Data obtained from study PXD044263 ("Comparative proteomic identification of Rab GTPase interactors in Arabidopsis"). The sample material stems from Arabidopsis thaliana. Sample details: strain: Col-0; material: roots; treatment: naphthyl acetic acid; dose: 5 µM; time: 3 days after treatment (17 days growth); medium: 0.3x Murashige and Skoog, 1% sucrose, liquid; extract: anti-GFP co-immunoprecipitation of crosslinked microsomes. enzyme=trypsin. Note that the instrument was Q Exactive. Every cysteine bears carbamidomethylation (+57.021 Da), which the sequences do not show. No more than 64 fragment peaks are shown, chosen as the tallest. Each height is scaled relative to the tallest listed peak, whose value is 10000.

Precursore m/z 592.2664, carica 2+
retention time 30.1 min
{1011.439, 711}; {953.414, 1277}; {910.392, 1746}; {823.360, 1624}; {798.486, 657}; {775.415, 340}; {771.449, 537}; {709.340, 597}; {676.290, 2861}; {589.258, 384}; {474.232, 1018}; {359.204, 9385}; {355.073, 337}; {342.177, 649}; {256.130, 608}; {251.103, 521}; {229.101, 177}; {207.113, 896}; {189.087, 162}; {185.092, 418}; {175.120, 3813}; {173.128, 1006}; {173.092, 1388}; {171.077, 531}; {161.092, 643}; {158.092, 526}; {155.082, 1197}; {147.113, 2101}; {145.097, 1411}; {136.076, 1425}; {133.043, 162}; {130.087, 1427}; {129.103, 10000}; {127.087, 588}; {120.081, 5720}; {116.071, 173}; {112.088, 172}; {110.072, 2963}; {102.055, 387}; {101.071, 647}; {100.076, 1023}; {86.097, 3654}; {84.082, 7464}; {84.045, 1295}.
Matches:
1. ATTSFSDDPSR, high, 99%
Modified residues: none
Precursor mass error: +2.5 ppm
Intensity explained: 47%
Bonds covered: 8 of 10
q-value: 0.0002
Residues the ladder does not order: A1-T2, P9-S10
Peak identities: {"imm. R-NH3": 112.088, "imm. F": 120.081, "a2": 145.097, "b2-H2O": 155.082, "y1-NH3": 158.092, "internal-TS-CO": 161.092, "internal-TS-H2O": 171.077, "b2": 173.092, "y1": 175.120, "internal-PS": 185.092, "internal-TS": 189.087, "b3-H2O": 256.130, "y3-NH3": 342.177, "y3": 359.204, "y4": 474.232, "y5": 589.258, "y6": 676.290, "y7": 823.360, "y8": 910.392, "y9": 1011.439}